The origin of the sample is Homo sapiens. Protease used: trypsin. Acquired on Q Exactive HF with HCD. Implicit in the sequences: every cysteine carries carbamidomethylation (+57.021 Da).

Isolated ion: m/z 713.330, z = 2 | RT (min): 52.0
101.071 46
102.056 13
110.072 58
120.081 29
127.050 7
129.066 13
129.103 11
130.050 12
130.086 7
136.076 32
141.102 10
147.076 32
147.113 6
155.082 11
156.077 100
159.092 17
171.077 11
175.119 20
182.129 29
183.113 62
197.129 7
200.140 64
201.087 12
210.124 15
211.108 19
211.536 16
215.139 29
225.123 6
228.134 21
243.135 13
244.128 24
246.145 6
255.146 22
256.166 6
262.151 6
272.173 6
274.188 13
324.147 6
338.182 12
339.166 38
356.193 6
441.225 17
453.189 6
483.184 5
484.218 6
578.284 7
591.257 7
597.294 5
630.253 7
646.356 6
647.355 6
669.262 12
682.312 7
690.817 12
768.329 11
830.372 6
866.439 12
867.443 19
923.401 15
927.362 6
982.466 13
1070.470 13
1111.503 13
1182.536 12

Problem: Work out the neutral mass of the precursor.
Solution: 1424.645 Da. Working: subtract the proton mass 1.00728 from the m/z, then multiply by 2.

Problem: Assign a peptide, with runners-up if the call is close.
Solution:
* QVQFSEEHWVH 99%

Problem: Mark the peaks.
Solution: 156.077: y1 | 200.140: a2 | 110.072: imm H | 101.071: a1 | 339.166: b3-NH3 | 120.081: imm F | 255.146: y2 | 228.134: b2 | 211.108: b2-NH3 | 441.225: y3 | 159.092: imm W | 923.401: y7 | 210.124: b2-H2O | 102.056: imm E | 1070.470: y8 | 338.182: b3-H2O | 578.284: y4 | 591.257: y9-NH3^2 | 324.147: int HW | 830.372: b7-H2O | 484.218: b8-H2O^2 | 453.189: int EHW | 356.193: b3 | 483.184: int SEEH

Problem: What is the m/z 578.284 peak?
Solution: Identity of m/z 578.284: y4 - the last 4 residues (HWVH), charge 1+.